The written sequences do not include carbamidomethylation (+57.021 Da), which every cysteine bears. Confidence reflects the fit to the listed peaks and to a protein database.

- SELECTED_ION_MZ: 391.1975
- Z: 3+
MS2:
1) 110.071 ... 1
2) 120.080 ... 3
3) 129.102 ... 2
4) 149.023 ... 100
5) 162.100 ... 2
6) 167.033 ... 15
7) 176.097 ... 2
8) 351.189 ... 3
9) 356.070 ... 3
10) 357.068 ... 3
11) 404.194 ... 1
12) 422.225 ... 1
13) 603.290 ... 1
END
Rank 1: RGHAFAQCPK (confidence 90%)
Modified residues: only the fixed ones
Monoisotopic mass: 1170.5716 Da
Precursor mass error: -0.8 ppm
Bonds covered: 4 of 9
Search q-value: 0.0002
From protein: Zinc finger CCHC domain-containing protein 3 (ZCCHC3, Q9NUD5)
Location: 378-387
Taxon: Homo sapiens
Precursor neutral mass: 1170.571 Da
Interpreted peaks: 110.071: Imm-H | 120.080: Imm-F | 129.102: y1-H2O | 176.097: b3++ | 351.189: b3 | 404.194: y3 | 422.225: b4 | 603.290: y5

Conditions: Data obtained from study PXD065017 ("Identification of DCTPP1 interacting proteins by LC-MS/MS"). Sample species: Homo sapiens. Experimental condition: strain: HTR-8/SVneo; material: cell lysate; treatment: anti-HA immunoprecipitation; extract: anti-HA immunoprecipitate, in-gel tryptic digest. The proteins underwent trypsin digestion. The peptides were measured on Orbitrap Eclipse. The software merged each recognised isotope cluster into one peak at charge 1.